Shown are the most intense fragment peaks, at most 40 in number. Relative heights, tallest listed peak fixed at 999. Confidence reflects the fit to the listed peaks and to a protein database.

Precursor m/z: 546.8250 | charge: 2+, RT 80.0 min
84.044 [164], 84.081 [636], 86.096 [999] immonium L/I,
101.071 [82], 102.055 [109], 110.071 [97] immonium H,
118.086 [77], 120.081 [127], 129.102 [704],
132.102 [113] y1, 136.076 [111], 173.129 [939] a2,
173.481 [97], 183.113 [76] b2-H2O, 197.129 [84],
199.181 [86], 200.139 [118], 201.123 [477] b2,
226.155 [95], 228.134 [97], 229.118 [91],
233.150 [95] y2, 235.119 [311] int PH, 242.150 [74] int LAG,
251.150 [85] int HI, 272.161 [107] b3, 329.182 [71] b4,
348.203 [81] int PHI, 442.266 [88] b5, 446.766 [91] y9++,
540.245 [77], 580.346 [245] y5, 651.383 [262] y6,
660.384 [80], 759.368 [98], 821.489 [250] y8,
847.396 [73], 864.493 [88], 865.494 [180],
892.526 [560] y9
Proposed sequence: SLAGLAPHITL - confident
Formula: C50H85N13O14
Calculated mass: 1091.6339 Da
Matched intensity: 61%
Bonds covered: 7 of 10
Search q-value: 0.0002
Source protein: CCR4-NOT transcription complex subunit 1 (CNOT1, A5YKK6)
Organism: Homo sapiens
Precursor neutral mass: 1091.635 Da

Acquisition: Sample from Homo sapiens. Sample details: run type: fraction series; strain: SK-N-MC expressing HLA-A*02:01; material: cells; health: Ewing sarcoma; treatment: interferon gamma; dose: 100 IU/mL; time: 24 h; extract: HLA class I peptides (bb7.2 immunoprecipitation); fraction: 9. No enzymatic digestion preceded the measurement of these peptides. Tandem mass spectra were obtained on Orbitrap Fusion by means of HCD fragmentation.